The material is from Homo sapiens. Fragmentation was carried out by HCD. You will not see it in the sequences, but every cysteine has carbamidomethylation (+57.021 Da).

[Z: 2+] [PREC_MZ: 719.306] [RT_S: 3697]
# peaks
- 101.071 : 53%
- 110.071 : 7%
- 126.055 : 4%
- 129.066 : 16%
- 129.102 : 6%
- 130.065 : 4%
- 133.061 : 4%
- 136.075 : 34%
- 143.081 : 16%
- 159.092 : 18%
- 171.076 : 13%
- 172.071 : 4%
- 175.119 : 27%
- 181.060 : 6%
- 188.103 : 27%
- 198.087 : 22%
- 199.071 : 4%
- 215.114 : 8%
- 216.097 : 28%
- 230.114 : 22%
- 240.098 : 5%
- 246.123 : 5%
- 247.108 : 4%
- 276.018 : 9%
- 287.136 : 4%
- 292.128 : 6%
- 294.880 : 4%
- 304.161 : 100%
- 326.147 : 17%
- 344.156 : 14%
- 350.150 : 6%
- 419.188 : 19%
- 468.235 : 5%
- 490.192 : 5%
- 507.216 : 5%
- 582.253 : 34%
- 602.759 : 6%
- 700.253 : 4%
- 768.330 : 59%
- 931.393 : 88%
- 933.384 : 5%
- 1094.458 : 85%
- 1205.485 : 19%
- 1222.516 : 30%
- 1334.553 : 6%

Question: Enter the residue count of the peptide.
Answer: Number of residues: 10.

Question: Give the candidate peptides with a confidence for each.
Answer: {"NTQYYWYDER": "99%"}

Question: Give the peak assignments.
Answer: 175.12 y1 | 304.16 y2 | 419.19 y3 | 582.25 y4 | 768.33 y5 | 931.39 y6 | 1094.46 y7 | 1222.52 y8 | 216.10 b2 | 344.16 b3 | 507.22 b4 | 287.14 y2-NH3 | 1205.49 y8-NH3 | 602.76 y8-H2O²⁺ | 198.09 b2-H2O | 199.07 b2-NH3 | 326.15 b3-H2O | 490.19 b4-NH3 | 188.10 a2 | 230.11 int TQ | 292.13 int QY | 350.15 int YW | 101.07 Imm-Q | 136.08 Imm-Y | 159.09 Imm-W

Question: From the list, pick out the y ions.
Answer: y1, y2, y3, y4, y5, y6, y7 and y8.